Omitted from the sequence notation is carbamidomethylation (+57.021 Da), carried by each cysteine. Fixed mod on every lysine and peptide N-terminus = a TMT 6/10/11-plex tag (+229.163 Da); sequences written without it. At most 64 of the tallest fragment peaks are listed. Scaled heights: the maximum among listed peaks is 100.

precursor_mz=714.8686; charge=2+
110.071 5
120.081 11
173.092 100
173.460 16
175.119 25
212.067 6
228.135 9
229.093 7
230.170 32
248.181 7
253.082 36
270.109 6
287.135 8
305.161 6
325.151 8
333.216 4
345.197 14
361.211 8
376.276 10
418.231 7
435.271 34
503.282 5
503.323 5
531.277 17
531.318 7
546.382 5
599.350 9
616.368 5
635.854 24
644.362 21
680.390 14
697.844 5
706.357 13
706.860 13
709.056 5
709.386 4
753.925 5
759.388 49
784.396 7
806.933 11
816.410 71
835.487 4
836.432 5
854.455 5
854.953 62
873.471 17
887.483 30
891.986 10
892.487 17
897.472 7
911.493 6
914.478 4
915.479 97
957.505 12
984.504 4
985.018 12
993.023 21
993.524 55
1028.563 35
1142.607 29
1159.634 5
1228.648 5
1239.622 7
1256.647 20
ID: DWIDGVLNNPG
Reliability: confident
Modified residues: only the fixed ones
Precursor mass error: -1.5 ppm
Share of listed intensity explained: 53%
Bonds covered: 9 of 10
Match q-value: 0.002
Organism: Homo sapiens
Observed mass: 1427.723 Da
Peptide ends: one end was not made by the enzyme
Peak labels:
110.071 5 ?
120.081 11 ?
173.092 100 y2
173.460 16 ?
175.119 25 ?
212.067 6 ?
228.135 9 int LN
229.093 7 int NN
230.170 32 tag ion
248.181 7 ?
253.082 36 ?
270.109 6 y3-17
287.135 8 y3
305.161 6 ?
325.151 8 ?
333.216 4 ?
345.197 14 b1
361.211 8 ?
376.276 10 ?
418.231 7 ?
435.271 34 ?
503.282 5 a2
503.323 5 ?
531.277 17 b2
531.318 7 ?
546.382 5 ?
599.350 9 ?
616.368 5 a3
635.854 24 ?
644.362 21 b3
680.390 14 ?
697.844 5 ?
706.357 13 precursor-17^2
706.860 13 precursor-17^2 isotope
709.056 5 ?
709.386 4 ?
753.925 5 ?
759.388 49 b4
784.396 7 ?
806.933 11 ?
816.410 71 b5
835.487 4 ?
836.432 5 ?
854.455 5 ?
854.953 62 ?
873.471 17 ?
887.483 30 a6
891.986 10 ?
892.487 17 ?
897.472 7 b6-18
911.493 6 ?
914.478 4 ?
915.479 97 b6
957.505 12 ?
984.504 4 ?
985.018 12 ?
993.023 21 ?
993.524 55 ?
1028.563 35 b7
1142.607 29 b8
1159.634 5 ?
1228.648 5 a9
1239.622 7 b9-17
1256.647 20 b9

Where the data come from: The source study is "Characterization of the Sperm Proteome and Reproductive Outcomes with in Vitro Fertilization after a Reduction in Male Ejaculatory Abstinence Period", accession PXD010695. Sample from Homo sapiens. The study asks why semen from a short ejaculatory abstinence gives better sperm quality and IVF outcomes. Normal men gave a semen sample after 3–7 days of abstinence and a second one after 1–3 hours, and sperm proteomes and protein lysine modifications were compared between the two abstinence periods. The sample: material: sperm from semen; clinical group: normal. The digesting enzyme was trypsin. Measured on Orbitrap Fusion (HCD).